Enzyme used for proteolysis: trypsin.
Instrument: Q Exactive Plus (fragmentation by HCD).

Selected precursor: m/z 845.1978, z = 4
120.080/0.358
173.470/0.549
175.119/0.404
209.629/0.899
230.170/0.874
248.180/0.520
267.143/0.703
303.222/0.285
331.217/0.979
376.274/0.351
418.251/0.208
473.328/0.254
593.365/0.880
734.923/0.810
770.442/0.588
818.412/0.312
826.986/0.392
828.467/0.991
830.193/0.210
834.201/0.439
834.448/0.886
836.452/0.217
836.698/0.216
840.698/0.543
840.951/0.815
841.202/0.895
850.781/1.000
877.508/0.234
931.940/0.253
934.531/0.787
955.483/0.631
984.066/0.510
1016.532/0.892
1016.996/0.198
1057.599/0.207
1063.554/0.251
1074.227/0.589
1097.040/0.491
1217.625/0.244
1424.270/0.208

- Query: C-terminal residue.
  R = arginine.

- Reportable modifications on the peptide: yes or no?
  Yes. Modification entry: a TMT 6/10/11-plex tag on the N-terminus and a TMT 6/10/11-plex tag on K7.

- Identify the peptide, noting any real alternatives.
  * (+229.16)-TPLATDK(+229.16)PADAITNVFTTTELADDSRR: highly likely, 90%

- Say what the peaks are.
    850.78 y21³⁺
  828.47 b6
  331.22 b1
  209.63 y3²⁺
  841.20 prec-NH3⁴⁺ iso1
  1016.53 y26³⁺
  593.37 b7²⁺
  230.17 whole tag
  840.95 prec-NH3⁴⁺
  734.92 b10²⁺
  934.53 b14²⁺
  267.14 y4²⁺
  955.48 y17²⁺
  770.44 b11²⁺
  840.70 prec-H2O⁴⁺
  984.07 b15²⁺
  1097.04 y20²⁺
  175.12 y1
  826.99 b12²⁺
  120.08 immonium F
  303.22 a1
  877.51 b13²⁺
  418.25 y3
  1057.60 b16²⁺

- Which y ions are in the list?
  y1, y3, y4, y17, y20, y21 and y26.

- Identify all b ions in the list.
  b1, b6, b7, b10, b11, b12, b13, b14, b15 and b16.

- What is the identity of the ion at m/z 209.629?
  mz=209.629; ion=y3²⁺; description=the last 3 residues (SRR), charge 2+

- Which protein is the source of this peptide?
  Nucleoporin NUP159 (NUP159, G0SBS8, Chaetomium thermophilum), residues 349 to 375.